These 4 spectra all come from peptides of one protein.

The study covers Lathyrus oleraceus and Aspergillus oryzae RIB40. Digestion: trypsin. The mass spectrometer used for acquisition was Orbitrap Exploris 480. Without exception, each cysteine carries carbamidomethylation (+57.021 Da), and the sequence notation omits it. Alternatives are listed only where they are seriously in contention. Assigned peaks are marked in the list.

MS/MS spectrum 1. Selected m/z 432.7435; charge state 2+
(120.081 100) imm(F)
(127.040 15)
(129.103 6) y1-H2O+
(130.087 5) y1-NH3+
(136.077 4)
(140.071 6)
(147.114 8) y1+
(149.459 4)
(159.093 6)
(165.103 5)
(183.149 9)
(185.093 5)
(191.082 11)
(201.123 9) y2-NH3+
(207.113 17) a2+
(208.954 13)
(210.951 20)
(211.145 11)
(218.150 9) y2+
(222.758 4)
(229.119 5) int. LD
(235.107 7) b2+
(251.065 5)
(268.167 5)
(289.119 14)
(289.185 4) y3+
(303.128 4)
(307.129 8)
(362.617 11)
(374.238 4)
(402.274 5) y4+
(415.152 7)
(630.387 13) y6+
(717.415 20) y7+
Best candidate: FSLDLAAK
P(correct): 99%

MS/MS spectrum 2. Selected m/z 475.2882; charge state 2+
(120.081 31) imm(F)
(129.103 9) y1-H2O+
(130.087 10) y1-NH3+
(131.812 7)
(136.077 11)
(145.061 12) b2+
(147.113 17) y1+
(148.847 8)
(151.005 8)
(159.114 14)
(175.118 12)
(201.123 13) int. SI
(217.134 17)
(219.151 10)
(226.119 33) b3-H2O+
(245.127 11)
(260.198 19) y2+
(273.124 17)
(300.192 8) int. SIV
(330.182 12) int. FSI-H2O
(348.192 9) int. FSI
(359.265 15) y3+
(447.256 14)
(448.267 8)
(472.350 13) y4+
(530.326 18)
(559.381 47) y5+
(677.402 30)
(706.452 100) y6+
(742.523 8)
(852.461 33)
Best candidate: GSVFSIVLK
P(correct): 99%

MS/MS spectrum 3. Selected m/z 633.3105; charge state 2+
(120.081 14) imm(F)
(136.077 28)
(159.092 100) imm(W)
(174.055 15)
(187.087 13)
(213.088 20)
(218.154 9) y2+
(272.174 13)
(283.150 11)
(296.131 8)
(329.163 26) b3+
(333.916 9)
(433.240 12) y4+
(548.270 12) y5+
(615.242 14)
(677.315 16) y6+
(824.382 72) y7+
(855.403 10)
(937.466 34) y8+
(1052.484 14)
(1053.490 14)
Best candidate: AAWLFEDSQAK
P(correct): 99%

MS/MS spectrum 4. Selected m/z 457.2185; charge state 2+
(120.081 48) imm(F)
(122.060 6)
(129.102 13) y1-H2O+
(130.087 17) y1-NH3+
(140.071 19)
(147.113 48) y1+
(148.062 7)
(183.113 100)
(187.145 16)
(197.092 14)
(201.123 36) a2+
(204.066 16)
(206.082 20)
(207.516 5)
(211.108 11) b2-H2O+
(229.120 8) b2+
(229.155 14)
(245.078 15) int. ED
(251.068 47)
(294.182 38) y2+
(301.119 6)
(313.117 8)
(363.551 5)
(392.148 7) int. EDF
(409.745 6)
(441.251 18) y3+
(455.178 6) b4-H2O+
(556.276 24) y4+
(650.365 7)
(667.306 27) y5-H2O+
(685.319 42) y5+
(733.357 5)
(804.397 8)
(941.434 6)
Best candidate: EVEDFFK
P(correct): 99%

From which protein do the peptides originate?
Aminopeptidase (AO090023000645, Q2UGZ9, Aspergillus oryzae).

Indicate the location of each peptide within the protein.
FSLDLAAK (246-253), AAWLFEDSQAK (623-633), GSVFSIVLK (707-715), EVEDFFK (829-835).

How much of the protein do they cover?
35 of 882 residues (4%).